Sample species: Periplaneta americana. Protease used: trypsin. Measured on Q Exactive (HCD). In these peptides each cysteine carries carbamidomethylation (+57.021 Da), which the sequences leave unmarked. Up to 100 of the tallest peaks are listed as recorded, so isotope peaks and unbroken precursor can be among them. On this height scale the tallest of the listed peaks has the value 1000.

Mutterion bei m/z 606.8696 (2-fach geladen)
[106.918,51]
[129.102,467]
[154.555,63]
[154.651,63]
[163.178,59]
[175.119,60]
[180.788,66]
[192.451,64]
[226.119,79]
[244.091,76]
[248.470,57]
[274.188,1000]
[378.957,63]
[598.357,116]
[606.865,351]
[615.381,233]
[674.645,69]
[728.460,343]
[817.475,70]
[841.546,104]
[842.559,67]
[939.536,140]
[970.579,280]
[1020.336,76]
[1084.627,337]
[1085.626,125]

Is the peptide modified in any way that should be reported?
None.

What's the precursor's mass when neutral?
Applying (m/z − 1.00728) × 2 yields 1211.725 Da.

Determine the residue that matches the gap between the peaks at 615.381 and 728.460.
The step is 113.079; leucine or isoleucine (L/I) has residue mass 113.084 and matches it.

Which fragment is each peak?
274.188	y2
606.865	precursor++
728.460	y6
1084.627	y9
970.579	y8
615.381	y5
939.536	b8
1085.626	y9 isotope
598.357	b5
841.546	y7
226.119	b2-NH3
244.091	int. NE
175.119	y1

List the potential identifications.
* KNEIILIDVR [99%]